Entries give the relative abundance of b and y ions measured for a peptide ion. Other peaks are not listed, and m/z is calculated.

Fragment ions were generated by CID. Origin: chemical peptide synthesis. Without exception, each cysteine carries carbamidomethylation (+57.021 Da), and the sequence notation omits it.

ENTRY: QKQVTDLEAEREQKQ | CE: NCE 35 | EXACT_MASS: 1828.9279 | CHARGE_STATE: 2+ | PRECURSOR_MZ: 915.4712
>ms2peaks
257.161 1 (b2)
275.171 2 (y2)
385.219 6 (b3)
403.230 6 (y3)
407.227 1 (b7++)
484.288 3 (b4)
507.267 1 (b9++)
532.273 3 (y4)
565.794 2 (y9++)
585.336 2 (b5)
623.307 1 (y10++)
673.831 2 (y11++)
688.374 36 (y5)
700.362 16 (b6)
714.360 5 (b12++)
723.365 4 (y12++)
778.389 30 (b13++)
787.394 24 (y13++)
813.446 3 (b7)
817.416 12 (y6)
842.437 61 (b14++)
851.442 14 (y14++)
888.453 57 (y7)
942.489 6 (b8)
1013.526 2 (b9)
1017.496 29 (y8)
1130.580 100 (y9)
1142.569 11 (b10)
1245.607 24 (y10)
1298.670 5 (b11)
1346.655 33 (y11)
1427.713 17 (b12)
1445.723 15 (y12)
1555.771 10 (b13)
1573.782 11 (y13)
1683.866 1 (b14)
//

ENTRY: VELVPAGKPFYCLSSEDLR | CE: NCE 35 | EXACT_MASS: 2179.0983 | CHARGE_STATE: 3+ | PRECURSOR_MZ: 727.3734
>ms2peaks
229.118 3 (b2)
288.203 1 (y2)
310.156 1 (y5++)
342.202 8 (b3)
397.742 1 (b8++)
403.230 1 (y3)
410.214 1 (y7++)
441.271 10 (b4)
446.269 1 (b9++)
490.229 1 (y8++)
519.803 1 (b10++)
532.273 1 (y4)
538.324 1 (b5)
571.761 1 (y9++)
601.334 1 (b11++)
609.361 1 (b6)
619.305 1 (y5)
666.382 1 (b7)
681.350 1 (b12++)
693.822 1 (y11++)
706.337 2 (y6)
737.892 1 (b13++)
757.869 1 (y12++)
781.408 1 (b14++)
786.380 1 (y13++)
794.477 1 (b8)
819.421 1 (y7)
821.898 1 (y14++)
870.425 100 (y15++)
889.445 1 (b16++)
891.530 1 (b9)
919.959 5 (y16++)
946.959 2 (b17++)
976.501 8 (y17++)
979.451 1 (y8)
1038.598 1 (b10)
1041.022 1 (y18++)
1142.515 1 (y9)
1201.662 1 (b11)
1289.583 1 (y10)
1361.692 1 (b12)
1386.636 1 (y11)
//

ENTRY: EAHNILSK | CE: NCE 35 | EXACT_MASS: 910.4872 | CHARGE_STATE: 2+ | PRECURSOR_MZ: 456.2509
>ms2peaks
147.113 8 (y1)
201.087 3 (b2)
234.145 19 (y2)
283.140 3 (b5++)
338.146 6 (b3)
347.229 18 (y3)
356.211 100 (y6++)
383.198 2 (b7++)
391.730 26 (y7++)
452.189 1 (b4)
460.313 5 (y4)
565.273 6 (b5)
574.356 29 (y5)
678.357 9 (b6)
711.415 11 (y6)
765.389 8 (b7)
782.452 3 (y7)
//

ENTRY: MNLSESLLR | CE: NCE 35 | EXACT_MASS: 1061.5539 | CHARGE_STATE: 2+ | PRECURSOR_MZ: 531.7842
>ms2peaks
244.663 1 (y4++)
246.091 54 (b2)
288.203 12 (y2)
309.184 1 (y5++)
352.701 1 (y6++)
359.175 32 (b3)
401.287 17 (y3)
409.243 6 (y7++)
446.207 9 (b4)
488.319 32 (y4)
575.249 5 (b5)
617.362 47 (y5)
662.281 2 (b6)
704.394 100 (y6)
775.365 3 (b7)
817.478 78 (y7)
888.450 4 (b8)
931.521 20 (y8)
//

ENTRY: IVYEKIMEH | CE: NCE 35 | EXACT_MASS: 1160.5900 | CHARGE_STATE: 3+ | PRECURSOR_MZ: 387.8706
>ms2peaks
143.063 1 (y2++)
156.077 3 (y1)
213.160 9 (b2)
265.126 1 (y4++)
285.119 1 (y2)
317.184 1 (b5++)
329.173 1 (y5++)
373.726 2 (b6++)
376.223 2 (b3)
393.694 1 (y6++)
416.160 1 (y3)
475.226 100 (y7++)
503.768 4 (b8++)
524.760 10 (y8++)
529.244 1 (y4)
633.361 1 (b5)
657.339 1 (y5)
746.445 1 (b6)
786.381 1 (y6)
877.485 1 (b7)
949.445 1 (y7)
//

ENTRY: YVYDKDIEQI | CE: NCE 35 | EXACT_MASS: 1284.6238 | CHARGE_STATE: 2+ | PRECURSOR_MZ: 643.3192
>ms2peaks
260.160 10 (y2)
263.139 39 (b2)
335.166 1 (b5++)
373.208 1 (y6++)
389.203 8 (y3)
392.679 1 (b6++)
426.202 7 (b3)
449.221 1 (b7++)
502.287 3 (y4)
512.253 14 (y8++)
513.743 7 (b8++)
541.229 7 (b4)
577.772 100 (b9++)
617.314 4 (y5)
669.324 5 (b5)
745.409 7 (y6)
784.351 3 (b6)
860.436 15 (y7)
897.435 28 (b7)
1023.499 97 (y8)
1026.478 41 (b8)
1122.568 1 (y9)
1154.536 13 (b9)
//

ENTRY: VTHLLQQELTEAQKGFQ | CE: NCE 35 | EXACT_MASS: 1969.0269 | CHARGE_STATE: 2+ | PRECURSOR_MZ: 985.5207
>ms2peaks
294.145 5 (y2)
338.182 20 (b3)
351.166 4 (y3)
451.266 33 (b4)
475.259 1 (b8++)
479.261 53 (y4)
511.269 1 (y9++)
531.801 1 (b9++)
564.350 46 (b5)
575.791 1 (y10++)
582.325 3 (b10++)
607.320 25 (y5)
646.846 3 (b11++)
678.357 71 (y6)
682.364 9 (b12++)
692.409 47 (b6)
703.849 1 (y12++)
746.394 10 (b13++)
760.391 1 (y13++)
807.400 51 (y7)
810.441 12 (b14++)
816.933 3 (y14++)
820.468 47 (b7)
838.952 46 (b15++)
908.447 79 (y8)
935.987 16 (y16++)
949.510 65 (b8)
1021.531 46 (y9)
1062.594 100 (b9)
1150.574 43 (y10)
1163.642 58 (b10)
1278.632 38 (y11)
1292.684 71 (b11)
1363.722 64 (b12)
1406.691 43 (y12)
1491.780 59 (b13)
1519.775 54 (y13)
1619.875 10 (b14)
1632.859 21 (y14)
1676.897 5 (b15)
1769.918 1 (y15)
1823.965 5 (b16)
//

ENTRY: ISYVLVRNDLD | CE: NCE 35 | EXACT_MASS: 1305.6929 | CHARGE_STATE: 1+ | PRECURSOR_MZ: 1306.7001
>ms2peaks
463.255 1 (b4)
576.339 1 (b5)
632.300 1 (y5)
675.408 1 (b6)
731.368 1 (y6)
831.509 5 (b7)
844.452 1 (y7)
943.521 1 (y8)
945.552 5 (b8)
1060.579 100 (b9)
1106.584 2 (y9)
1173.663 26 (b10)
1193.616 1 (y10)
//

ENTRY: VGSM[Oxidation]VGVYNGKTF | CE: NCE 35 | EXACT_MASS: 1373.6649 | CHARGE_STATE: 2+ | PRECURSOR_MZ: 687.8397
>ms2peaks
244.129 1 (b3)
267.134 22 (y2)
365.182 1 (y6++)
391.165 15 (b4)
395.229 5 (y3)
443.227 1 (y8++)
452.250 22 (y4)
490.233 27 (b5)
547.254 20 (b6)
554.776 5 (b11++)
566.279 46 (y10++)
566.293 46 (y5)
605.300 64 (b12++)
609.795 28 (y11++)
638.306 18 (y12++)
646.323 57 (b7)
729.357 100 (y6)
809.386 24 (b8)
828.425 16 (y7)
885.446 98 (y8)
923.429 15 (b9)
980.451 6 (b10)
984.515 27 (y9)
1108.546 46 (b11)
1131.550 3 (y10)
1209.593 2 (b12)
1218.582 2 (y11)
1275.604 3 (y12)
//

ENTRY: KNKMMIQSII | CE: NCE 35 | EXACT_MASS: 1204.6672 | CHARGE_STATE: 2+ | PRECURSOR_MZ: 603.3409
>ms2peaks
243.145 5 (b2)
245.186 7 (y2)
317.164 1 (b5++)
332.218 2 (y3)
371.240 7 (b3)
437.736 12 (b7++)
460.277 10 (y4)
481.252 20 (b8++)
482.272 9 (y8++)
502.281 11 (b4)
537.794 100 (b9++)
539.293 42 (y9++)
573.361 13 (y5)
633.321 17 (b5)
704.401 3 (y6)
746.405 36 (b6)
835.442 2 (y7)
874.464 29 (b7)
961.496 11 (b8)
963.537 4 (y8)
1074.580 3 (b9)
1077.579 14 (y9)
//

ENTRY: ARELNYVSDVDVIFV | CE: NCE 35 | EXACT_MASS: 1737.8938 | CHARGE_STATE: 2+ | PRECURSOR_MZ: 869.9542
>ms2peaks
265.155 14 (y2)
357.188 2 (b3)
378.239 9 (y3)
423.727 1 (b7++)
467.243 2 (b8++)
470.272 4 (b4)
477.307 3 (y4)
574.291 4 (b10++)
584.315 6 (b5)
592.334 4 (y5)
631.804 17 (b11++)
681.338 51 (b12++)
691.403 4 (y6)
737.880 85 (b13++)
747.378 10 (b6)
806.429 2 (y7)
811.415 100 (b14++)
834.436 4 (y14++)
846.447 26 (b7)
893.461 5 (y8)
933.479 5 (b8)
992.530 2 (y9)
1048.506 7 (b9)
1147.574 21 (b10)
1155.593 2 (y10)
1262.601 8 (b11)
1269.636 1 (y11)
1361.670 45 (b12)
1382.720 1 (y12)
1474.754 51 (b13)
1621.822 1 (b14)
//